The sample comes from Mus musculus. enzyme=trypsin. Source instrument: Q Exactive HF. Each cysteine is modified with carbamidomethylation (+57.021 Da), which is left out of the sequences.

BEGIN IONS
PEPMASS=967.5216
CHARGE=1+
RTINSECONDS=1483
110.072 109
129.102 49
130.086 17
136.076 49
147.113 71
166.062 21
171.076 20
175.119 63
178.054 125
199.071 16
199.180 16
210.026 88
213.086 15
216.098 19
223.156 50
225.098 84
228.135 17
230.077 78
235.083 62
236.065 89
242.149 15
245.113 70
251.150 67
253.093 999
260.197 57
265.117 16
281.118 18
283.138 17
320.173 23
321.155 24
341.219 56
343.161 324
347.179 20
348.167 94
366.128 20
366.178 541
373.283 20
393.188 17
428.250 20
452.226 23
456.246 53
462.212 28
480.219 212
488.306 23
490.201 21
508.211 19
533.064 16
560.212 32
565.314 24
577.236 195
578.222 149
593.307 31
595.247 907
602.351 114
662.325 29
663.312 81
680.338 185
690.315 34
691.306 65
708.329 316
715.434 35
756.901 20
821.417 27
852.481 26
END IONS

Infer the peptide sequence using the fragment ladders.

A neutral mass of 966.514 Da follows from the precursor at m/z 967.5216 with charge 1+.

From the C-terminus, the y series, with water plus one proton (19.018) as its origin:
y1 147.113: +128.095 = K
y2 260.197: +113.084 = L/I
y3 373.283: +113.086 = L/I
y4 488.306: +115.023 = D
y5 602.351: +114.045 = N
y6 715.434: +113.083 = L/I
What is left from the last y ion to MH+: 252.09 = possibly D + H (order not shown)

The b series goes from the N-terminus, and its starting value is a proton (1.007):
b2 253.093: +252.086 = possibly D + H (order not shown)
b3 366.178: +113.085 = L/I
b4 480.219: +114.041 = N
b5 595.247: +115.028 = D
b6 708.329: +113.082 = L/I
b7 821.417: +113.088 = L/I
Delta (MH+ - H2O - last b): 128.09 = K

Putting the steps together: {252.086}LNDLLK. This is not a full sequence. L stands for leucine or isoleucine, which have the same mass.

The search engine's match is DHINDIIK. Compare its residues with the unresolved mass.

252.086 = DH (calculated 252.086)
The whole peptide comes to 966.513 Da, against 966.514 measured.

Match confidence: 0.99
Ions assigned:
* 110.07 = imm(H)
* 129.10 = y_1-H2O
* 147.11 = y_1
* 223.16 = int(HI-CO)
* 225.10 = a_2
* 228.14 = int(IN)
* 230.08 = int(ND)
* 251.15 = int(HI)
* 253.09 = b_2
* 260.20 = y_2
* 343.16 = int(IND)
* 366.18 = b_3
* 373.28 = y_3
* 452.23 = a_4
* 456.25 = int(INDI)
* 462.21 = b_4-H2O
* 480.22 = b_4
* 488.31 = y_4
* 577.24 = b_5-H2O
* 578.22 = b_5-NH3
* 595.25 = b_5
* 602.35 = y_5
* 680.34 = a_6
* 690.32 = b_6-H2O
* 691.31 = b_6-NH3
* 708.33 = b_6
* 715.43 = y_6
* 821.42 = b_7